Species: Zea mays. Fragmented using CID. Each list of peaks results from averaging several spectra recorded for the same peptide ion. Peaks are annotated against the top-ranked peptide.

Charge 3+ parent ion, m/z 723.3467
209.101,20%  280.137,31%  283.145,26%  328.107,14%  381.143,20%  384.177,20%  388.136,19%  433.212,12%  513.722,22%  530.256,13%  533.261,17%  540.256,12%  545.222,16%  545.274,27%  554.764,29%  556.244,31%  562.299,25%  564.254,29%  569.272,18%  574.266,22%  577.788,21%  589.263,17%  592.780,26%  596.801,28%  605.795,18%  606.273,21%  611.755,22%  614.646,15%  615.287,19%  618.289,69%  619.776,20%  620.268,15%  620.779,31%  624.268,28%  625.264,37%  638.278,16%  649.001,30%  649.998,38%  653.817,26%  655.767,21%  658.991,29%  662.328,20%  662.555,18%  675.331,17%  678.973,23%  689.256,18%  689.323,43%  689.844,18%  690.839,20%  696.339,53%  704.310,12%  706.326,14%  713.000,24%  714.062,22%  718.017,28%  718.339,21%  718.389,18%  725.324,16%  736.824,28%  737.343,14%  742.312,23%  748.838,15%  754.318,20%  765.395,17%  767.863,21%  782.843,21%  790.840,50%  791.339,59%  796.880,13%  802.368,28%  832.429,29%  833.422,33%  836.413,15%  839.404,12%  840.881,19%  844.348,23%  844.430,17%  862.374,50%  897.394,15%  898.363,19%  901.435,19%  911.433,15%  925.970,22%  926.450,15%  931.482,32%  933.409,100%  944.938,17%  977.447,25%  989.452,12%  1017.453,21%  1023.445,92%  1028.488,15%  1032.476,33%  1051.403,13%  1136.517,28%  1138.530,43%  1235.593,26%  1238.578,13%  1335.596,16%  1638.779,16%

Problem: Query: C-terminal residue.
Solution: Lysine [K].

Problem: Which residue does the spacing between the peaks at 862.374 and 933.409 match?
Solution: For a gap of 71.035, the match is alanine (A), with residue mass 71.037.

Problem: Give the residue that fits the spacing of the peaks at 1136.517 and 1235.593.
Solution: Delta = 99.076; match: valine (V) (residue mass 99.068).

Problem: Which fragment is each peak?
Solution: b2 = 209.101, b3 = 280.137, internal PDD = 328.107, y5 = 433.212, y6 = 530.256, b6 = 533.261, internal PDDLV = 540.256, b12++ = 618.289, b13++ = 653.817, b14++ = 689.323, b7 = 696.339, y8 = 704.310, y16++ = 736.824, y9 = 791.339, y10-H2O = 844.348, y10 = 862.374, y11 = 933.409, y20++ = 944.938, b10 = 1023.445, y12 = 1032.476, b11 = 1136.517, b12 = 1235.593, b17 = 1638.779

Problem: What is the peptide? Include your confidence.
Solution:
1. AHAPGVYPDDLVAASSSPGGGDK [99%]

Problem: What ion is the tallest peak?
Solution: The peak at m/z 933.409 belongs to y11, i.e. the last 11 residues (AASSSPGGGDK), charge 1+.

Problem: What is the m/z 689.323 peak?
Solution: Peak m/z 689.323 -> b14++: the first 14 residues (AHAPGVYPDDLVAA), charge 2+.

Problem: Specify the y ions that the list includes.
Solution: y5, y6, y8, y9, y10, y11, y12, y16 and y20.